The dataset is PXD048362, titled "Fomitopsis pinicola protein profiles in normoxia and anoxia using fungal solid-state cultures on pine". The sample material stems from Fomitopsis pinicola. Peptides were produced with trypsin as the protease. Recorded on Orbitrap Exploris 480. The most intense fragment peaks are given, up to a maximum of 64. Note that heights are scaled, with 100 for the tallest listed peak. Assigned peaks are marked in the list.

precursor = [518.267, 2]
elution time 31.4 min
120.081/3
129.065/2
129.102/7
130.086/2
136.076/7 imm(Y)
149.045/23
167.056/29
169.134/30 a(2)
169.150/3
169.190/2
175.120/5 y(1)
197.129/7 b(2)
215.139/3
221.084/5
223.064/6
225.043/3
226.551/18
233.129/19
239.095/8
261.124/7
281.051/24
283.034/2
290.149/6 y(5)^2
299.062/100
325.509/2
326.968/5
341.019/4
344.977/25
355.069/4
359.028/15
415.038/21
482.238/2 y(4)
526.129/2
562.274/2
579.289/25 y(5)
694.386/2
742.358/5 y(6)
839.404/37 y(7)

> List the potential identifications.
PVPYPYGSR
Confidence: near certain